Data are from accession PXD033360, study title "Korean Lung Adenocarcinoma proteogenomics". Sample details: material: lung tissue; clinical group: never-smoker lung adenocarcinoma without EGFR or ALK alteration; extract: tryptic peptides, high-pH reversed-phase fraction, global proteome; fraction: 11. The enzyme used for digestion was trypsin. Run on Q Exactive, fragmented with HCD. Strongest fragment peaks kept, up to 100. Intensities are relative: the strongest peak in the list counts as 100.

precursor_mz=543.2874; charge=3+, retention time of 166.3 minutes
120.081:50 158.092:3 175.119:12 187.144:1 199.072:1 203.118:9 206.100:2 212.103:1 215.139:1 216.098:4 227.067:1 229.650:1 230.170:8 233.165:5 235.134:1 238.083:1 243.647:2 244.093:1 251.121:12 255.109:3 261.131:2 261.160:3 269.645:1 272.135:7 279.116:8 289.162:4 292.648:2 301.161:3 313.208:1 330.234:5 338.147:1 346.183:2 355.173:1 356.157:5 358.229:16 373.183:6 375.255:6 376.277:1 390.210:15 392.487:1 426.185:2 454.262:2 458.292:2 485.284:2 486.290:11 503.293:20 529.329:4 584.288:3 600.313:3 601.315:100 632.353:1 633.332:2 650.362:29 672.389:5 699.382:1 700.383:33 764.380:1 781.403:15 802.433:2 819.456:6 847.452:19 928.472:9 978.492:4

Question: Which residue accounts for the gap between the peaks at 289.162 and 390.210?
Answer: Gap: 101.048 | Match: threonine (T) | Residue mass: 101.048

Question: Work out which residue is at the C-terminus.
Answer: Arginine, written R.

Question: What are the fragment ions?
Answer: {"120.081": "immonium F", "158.092": "y1-NH3", "175.119": "y1", "187.144": "internal LT-CO", "215.139": "internal LT", "216.098": "internal TN", "230.170": "tag ion", "233.165": "internal FL-CO", "244.093": "internal QD", "251.121": "internal FM-CO", "261.160": "internal FL", "272.135": "y2-NH3", "279.116": "internal FM", "289.162": "y2", "330.234": "a1", "358.229": "b1", "373.183": "y3-NH3", "390.210": "y3", "426.185": "internal FMF", "458.292": "a2", "485.284": "y4-H2O", "486.290": "b2", "503.293": "y4", "584.288": "b3-NH3", "601.315": "b3", "632.353": "y5-H2O", "633.332": "y5-NH3", "650.362": "y5", "672.389": "a4", "700.383": "b4", "764.380": "y6-NH3", "781.403": "y6", "819.456": "a5", "847.452": "b5", "928.472": "y7", "978.492": "b6"}

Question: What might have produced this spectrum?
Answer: (tmt)-QQDVFMFLTNR [99%]

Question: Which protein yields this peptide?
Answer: Procollagen-lysine,2-oxoglutarate 5-dioxygenase 1 (PLOD1, Q02809), residues 489 to 499.

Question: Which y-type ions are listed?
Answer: y1, y2, y3, y4, y5, y6 and y7.

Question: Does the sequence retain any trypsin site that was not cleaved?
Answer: No missed sites.